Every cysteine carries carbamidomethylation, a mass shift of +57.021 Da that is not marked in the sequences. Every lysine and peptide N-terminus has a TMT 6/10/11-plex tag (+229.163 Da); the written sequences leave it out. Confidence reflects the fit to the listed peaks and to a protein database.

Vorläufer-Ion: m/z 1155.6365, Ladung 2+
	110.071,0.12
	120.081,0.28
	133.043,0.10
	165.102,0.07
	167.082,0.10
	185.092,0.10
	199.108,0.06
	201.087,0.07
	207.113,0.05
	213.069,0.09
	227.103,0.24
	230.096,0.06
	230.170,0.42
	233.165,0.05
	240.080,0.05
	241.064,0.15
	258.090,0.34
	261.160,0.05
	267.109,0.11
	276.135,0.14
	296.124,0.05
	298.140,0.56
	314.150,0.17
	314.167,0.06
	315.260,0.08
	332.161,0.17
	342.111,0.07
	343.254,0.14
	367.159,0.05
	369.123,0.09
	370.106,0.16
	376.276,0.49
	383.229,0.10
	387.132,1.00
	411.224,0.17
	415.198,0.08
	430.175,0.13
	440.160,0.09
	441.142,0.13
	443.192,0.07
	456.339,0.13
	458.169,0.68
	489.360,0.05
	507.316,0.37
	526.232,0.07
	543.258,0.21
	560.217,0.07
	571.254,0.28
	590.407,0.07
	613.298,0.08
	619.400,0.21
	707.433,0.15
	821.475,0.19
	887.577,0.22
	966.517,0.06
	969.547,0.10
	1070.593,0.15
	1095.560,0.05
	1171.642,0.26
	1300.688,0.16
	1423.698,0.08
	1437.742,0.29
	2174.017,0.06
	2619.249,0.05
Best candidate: ILYMTDEVNDPSLTIK (very strong, 99%)
Calculated monoisotopic mass: 2309.2594 Da
Error: -0.4 ppm
Matched intensity: 19%
Bond coverage: 9 of 15
Protein match: Cytochrome c oxidase subunit 2 (MT-CO2, P00403)
Protein positions: 83-98
Measured neutral mass: 2309.258 Da
Order taken from the database: M4-D6, V8-D10, P11-L13
Fragment assignments:
| m/z | ion |
|---|---|
| 376.276 | y1+ |
| 489.360 | y2+ |
| 590.407 | y3+ |
| 887.577 | y6+ |
| 343.254 | b1+ |
| 456.339 | b2+ |
| 619.400 | b3+ |
| 966.517 | b6+ |
| 1095.560 | b7+ |
| 1423.698 | b10+ |
| 315.260 | a1+ |
| 230.170 | intact tag |

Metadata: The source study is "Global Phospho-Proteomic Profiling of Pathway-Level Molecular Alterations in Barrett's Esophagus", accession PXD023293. Biological source: Homo sapiens. The sample: material: esophageal biopsy; multiplexed: Barrett's esophagus, paired adjacent normal and non-Barrett's control biopsies. Enzyme: trypsin. The instrument in this experiment was Q Exactive HF-X. Note that fragments of known charge are reported as if singly charged.